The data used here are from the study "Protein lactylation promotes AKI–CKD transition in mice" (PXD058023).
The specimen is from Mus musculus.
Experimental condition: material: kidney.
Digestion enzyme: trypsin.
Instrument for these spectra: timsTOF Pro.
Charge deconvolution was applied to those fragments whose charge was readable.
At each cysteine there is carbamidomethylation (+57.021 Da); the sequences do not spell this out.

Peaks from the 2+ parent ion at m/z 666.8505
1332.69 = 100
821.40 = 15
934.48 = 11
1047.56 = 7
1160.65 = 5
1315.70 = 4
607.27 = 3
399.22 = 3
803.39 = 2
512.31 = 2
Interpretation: GDILLK(+86.04)CYHK
How sure: 0.85
Competing matches: something unlisted (0.15)
Modifications: hydroxyisobutyrylation on K6 | Elemental formula: C60H97N15O17S | Monoisotopic mass: 1331.6908 Da | Error: -3.2 ppm | Share of listed intensity explained: 96% | Cleavages seen: 5 of 9 | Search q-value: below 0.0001 | Organism: Mus musculus | Residues the ladder does not order: G1-D2, C7-K10
Assigned peaks: 399.22 b4, 512.31 b5, 607.27 y4, 821.40 y5, 934.48 y6, 1047.56 y7, 1160.65 y8, 1332.69 precursor